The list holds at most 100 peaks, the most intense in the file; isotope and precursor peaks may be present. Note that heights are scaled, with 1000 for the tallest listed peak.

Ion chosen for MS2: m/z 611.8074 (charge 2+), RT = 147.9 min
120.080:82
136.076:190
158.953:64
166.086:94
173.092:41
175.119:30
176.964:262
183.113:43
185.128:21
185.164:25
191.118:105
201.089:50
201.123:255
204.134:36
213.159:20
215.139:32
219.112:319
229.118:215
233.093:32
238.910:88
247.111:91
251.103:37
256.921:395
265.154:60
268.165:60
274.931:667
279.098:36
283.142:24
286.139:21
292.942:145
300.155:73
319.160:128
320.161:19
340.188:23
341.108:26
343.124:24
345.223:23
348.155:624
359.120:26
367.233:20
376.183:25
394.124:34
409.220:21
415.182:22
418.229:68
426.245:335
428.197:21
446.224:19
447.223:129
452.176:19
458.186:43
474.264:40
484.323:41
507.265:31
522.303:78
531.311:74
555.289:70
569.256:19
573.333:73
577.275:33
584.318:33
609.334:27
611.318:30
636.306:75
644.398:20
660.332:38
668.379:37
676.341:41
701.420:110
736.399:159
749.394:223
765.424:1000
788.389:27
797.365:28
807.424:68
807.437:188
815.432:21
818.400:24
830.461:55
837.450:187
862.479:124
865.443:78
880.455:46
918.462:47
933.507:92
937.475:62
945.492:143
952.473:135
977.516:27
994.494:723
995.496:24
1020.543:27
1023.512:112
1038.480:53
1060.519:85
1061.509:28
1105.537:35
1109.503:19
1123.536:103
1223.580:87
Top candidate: VEGGDPLEPGPR
Confidence: 0.99
PTMs: none | Elemental formula: C52H83N15O19 | Precursor mass error: +1.0 ppm | Cleavages seen: 9 of 11 | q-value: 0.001 | Observed mass: 1221.600 Da | Stretches of unproven order: P9-P11
Peak identities: y7 = 765.424 | y10 = 994.494 | y4 = 426.245 | a2 = 201.123 | b2 = 229.118 | y11 = 1123.536 | y5 = 555.289 | y9 = 937.475 | y8 = 880.455 | b5 = 458.186 | y6 = 668.379 | y11-H2O = 1105.537 | y1 = 175.119 | b8 = 797.365 | EGGD internal = 359.120 | y10+i = 995.496 | PLE internal = 340.188 | y4-NH3 = 409.220 | b3 = 286.139

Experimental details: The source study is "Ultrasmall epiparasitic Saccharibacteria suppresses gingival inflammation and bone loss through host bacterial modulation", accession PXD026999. Species: Schaalia odontolytica. Conditions of this sample: material: cell wall; medium: brain heart infusion (BHI) broth; time: 24 h growth; extract: mutanolysin-released cell wall proteins. Digestion enzyme: trypsin. Acquisition instrument: Orbitrap Fusion.